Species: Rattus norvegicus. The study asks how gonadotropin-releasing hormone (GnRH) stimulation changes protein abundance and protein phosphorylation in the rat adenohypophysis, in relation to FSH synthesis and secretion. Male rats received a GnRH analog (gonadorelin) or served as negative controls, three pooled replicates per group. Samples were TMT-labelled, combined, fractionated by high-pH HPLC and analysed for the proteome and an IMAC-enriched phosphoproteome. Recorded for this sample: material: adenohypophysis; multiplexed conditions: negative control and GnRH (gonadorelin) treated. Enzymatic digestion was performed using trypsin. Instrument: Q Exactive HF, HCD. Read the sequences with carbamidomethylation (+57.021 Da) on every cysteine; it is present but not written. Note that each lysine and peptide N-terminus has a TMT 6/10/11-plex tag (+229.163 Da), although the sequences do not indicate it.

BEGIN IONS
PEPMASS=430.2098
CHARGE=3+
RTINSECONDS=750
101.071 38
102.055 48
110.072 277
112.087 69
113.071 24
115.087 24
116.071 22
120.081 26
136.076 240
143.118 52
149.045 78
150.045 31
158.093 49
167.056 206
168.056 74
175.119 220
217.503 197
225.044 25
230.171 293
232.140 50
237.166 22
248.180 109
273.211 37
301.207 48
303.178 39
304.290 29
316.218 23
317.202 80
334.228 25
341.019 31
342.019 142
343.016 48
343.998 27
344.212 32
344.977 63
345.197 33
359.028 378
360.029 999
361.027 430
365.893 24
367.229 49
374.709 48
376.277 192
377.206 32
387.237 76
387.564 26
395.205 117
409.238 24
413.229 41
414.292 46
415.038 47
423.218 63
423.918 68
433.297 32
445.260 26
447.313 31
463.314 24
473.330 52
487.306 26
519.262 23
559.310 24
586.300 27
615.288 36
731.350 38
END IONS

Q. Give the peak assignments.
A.
mz,ion
175.119,y1 +R
232.140,y2 +G
395.205,y3 +Y
615.288,y5 +GY
317.202,b1 +S
445.260,b2 +Q
559.310,b4 +GG
731.350,b6 +DG
158.093,y1-17
101.071,imm. Q
112.087,imm. R-17
136.076,imm. Y
230.171,tag ion

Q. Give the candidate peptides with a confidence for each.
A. SQGGDGYYGR, 0.99

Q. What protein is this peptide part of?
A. Rho-associated protein kinase 1 (Rock1, Q63644), residues 248 to 257 (not unique: other genes encoding it, 1).

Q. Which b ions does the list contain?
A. b1, b2, b4 and b6.

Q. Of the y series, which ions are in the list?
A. y1, y2, y3 and y5.

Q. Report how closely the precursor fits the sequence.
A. The mass error is +2.2 ppm, as the calculated m/z is 430.2088.